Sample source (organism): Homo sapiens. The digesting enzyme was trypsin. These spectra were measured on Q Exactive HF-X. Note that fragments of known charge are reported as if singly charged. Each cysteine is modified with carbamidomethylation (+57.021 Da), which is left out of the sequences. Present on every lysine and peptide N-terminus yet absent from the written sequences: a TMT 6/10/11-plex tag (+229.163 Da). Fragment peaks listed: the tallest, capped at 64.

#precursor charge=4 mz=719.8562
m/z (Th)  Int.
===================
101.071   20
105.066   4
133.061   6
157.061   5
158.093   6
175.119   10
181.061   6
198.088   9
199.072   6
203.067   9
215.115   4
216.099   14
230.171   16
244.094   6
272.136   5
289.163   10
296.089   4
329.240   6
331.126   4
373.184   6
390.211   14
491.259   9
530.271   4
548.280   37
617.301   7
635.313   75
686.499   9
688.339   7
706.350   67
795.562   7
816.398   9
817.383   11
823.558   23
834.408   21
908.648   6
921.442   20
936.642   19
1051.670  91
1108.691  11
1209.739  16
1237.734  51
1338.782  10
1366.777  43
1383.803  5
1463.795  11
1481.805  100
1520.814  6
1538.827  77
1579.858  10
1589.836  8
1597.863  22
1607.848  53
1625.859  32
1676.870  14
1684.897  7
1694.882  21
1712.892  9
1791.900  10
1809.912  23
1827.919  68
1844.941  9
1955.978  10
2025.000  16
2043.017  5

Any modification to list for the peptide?
No modifications to list.

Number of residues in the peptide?
Length: 24 residues.

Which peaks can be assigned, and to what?
175.119: y1 | 289.163: y3 | 390.211: y4 | 491.259: y5 | 548.280: y6 | 635.313: y7 | 706.350: y8 | 834.408: y9 | 921.442: y10 | 329.240: b1 | 686.499: b2 | 823.558: b3 | 936.642: b4 | 1051.670: b5 | 1108.691: b6 | 1237.734: b7 | 1366.777: b8 | 1481.805: b9 | 1538.827: b10 | 1625.859: b11 | 1712.892: b12 | 1827.919: b13 | 1955.978: b14 | 2043.017: b15 | 158.093: y1-NH3 | 215.115: y2-NH3 | 272.136: y3-NH3 | 373.184: y4-NH3 | 530.271: y6-H2O | 617.301: y7-H2O | 688.339: y8-H2O | 816.398: y9-H2O | 817.383: y9-NH3 | 1463.795: b9-H2O | 1520.814: b10-H2O | 1607.848: b11-H2O | 1694.882: b12-H2O | 1809.912: b13-H2O | 2025.000: b15-H2O | 795.562: a3 | 908.648: a4 | 1209.739: a7 | 1338.782: a8 | 1597.863: a11 | 1684.897: a12 | 198.088: internal-QS-H2O | 203.067: internal-SD | 216.099: internal-QS | 244.094: internal-DQ | 331.126: internal-SDQ | 101.071: imm Q | 230.171: cleaved tag

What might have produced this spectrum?
1. VKHLDGEEDGSSDQSQASGTTGGR (99%)

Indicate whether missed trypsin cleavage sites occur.
1 altogether: after K2.

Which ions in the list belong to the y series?
y1, y3, y4, y5, y6, y7, y8, y9 and y10.

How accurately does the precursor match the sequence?
The computed m/z is 719.8560; the error is therefore +0.3 ppm.

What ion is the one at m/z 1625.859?
What appears at m/z 1625.859 is b11, namely the first 11 residues (VKHLDGEEDGS), charge 1+.